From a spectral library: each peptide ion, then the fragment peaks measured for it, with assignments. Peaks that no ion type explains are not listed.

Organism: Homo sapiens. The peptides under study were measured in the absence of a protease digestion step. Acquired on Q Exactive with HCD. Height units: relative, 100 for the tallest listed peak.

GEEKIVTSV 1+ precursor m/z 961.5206
84.081; 21 = imm(K-NH3)
86.097; 14 = imm(L/I)
187.071; 7 = b(2)
240.134; 15 = internal-EK-H2O
258.145; 14 = internal-EK
316.115; 10 = b(3)
426.201; 8 = b(4)-H2O
444.209; 30 = b(4)
539.285; 20 = b(5)-H2O
557.294; 93 = b(5)
628.368; 11 = a(6)
656.361; 100 = b(6)
739.398; 14 = b(7)-H2O
757.409; 38 = b(7)
826.432; 10 = b(8)-H2O
844.444; 28 = b(8)
Match probability: 99%

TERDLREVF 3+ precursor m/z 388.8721
84.045; 7 = imm(E-H2O)
86.097; 16 = imm(L/I)
102.055; 4 = imm(E)
120.081; 100 = imm(F)
166.086; 47 = y(1)
386.209; 10 = b(6) 2+
441.725; 9 = b(7)-H2O 2+
450.731; 79 = b(7) 2+
467.759; 7 = y(7) 2+
491.260; 7 = b(8)-H2O 2+
500.265; 39 = b(8) 2+
502.224; 12 = b(4)
523.274; 6 = y(8)-H2O 2+
532.280; 21 = y(8) 2+
Match probability: 99%

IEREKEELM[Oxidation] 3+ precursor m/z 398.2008
84.045; 5 = imm(E-H2O)
84.081; 13 = imm(K-NH3)
86.097; 100 = imm(L/I)
102.055; 11 = imm(E)
166.053; 27 = y(1)
215.139; 11 = a(2)
243.135; 5 = b(2)
376.867; 51 = prec-CH4SO 3+
457.730; 7 = b(7) 2+
508.257; 39 = y(8)-CH4SO 2+
514.275; 9 = b(8) 2+
540.254; 11 = y(8) 2+
Match probability: 99%

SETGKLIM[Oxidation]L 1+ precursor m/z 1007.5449
84.081; 15 = imm(K-NH3)
86.097; 22 = imm(L/I)
287.172; 25 = internal-TGK
503.246; 31 = b(5)
588.337; 10 = a(6)
598.320; 29 = b(6)-H2O
616.330; 99 = b(6)
690.426; 11 = y(6)
701.419; 13 = a(7)
711.404; 11 = b(7)-H2O
729.413; 100 = b(7)
791.472; 18 = y(7)
812.453; 22 = b(8)-CH4SO
876.453; 29 = b(8)
943.547; 65 = prec-CH4SO
989.541; 15 = prec-H2O
Match probability: 99%